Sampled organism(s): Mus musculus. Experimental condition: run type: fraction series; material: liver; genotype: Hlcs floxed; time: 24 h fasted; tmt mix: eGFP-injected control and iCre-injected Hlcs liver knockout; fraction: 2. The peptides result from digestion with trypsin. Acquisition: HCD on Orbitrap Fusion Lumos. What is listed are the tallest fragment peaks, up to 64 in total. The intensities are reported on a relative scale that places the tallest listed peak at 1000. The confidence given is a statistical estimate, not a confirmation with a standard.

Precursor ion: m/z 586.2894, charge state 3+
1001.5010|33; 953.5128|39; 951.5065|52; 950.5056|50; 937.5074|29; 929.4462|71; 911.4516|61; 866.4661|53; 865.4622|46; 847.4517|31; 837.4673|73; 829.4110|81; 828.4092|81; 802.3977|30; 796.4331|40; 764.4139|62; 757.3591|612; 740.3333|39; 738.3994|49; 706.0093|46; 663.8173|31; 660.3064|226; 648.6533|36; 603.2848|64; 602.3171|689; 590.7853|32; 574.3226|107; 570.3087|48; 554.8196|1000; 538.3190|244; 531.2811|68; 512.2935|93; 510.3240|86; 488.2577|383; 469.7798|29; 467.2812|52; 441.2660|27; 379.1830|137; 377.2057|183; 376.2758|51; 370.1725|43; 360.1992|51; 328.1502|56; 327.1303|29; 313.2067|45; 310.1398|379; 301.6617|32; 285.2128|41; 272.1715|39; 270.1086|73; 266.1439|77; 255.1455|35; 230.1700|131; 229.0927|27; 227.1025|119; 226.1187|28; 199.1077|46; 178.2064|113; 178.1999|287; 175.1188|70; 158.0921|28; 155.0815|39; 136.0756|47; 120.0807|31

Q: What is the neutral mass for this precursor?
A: 1755.846 Da, which is the difference m/z − 1.00728 multiplied by 3.

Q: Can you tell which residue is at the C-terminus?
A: Arginine, written R.

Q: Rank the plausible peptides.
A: [TMT6plex]-M[Oxidation]PGAPETAPGDGAGAGR
Estimated confidence: high
Also possible: none

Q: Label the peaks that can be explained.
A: {"158.0921": "y1-NH3", "175.1188": "y1", "226.1187": "PGA internal", "230.1700": "tag ion", "270.1086": "PGD internal", "310.1398": "PET-H2O internal", "327.1303": "PGDG internal", "328.1502": "PET internal", "360.1992": "y4", "377.2057": "b1", "379.1830": "y9++", "467.2812": "b3-CH4SO", "488.2577": "y6", "531.2811": "b3", "538.3190": "b4-CH4SO", "574.3226": "a4", "602.3171": "b4", "603.2848": "y7", "660.3064": "y8", "740.3333": "y9-NH3", "757.3591": "y9", "764.4139": "b6-CH4SO", "828.4092": "b6", "829.4110": "b6 iso1", "865.4622": "b7-CH4SO", "911.4516": "b7-H2O"}

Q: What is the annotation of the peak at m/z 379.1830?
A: At m/z 379.1830: y9++, corresponding to the last 9 residues (PGDGAGAGR), charge 2+.

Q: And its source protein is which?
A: Rho-associated protein kinase (Rock2, F8VPK5), residues 10 to 26.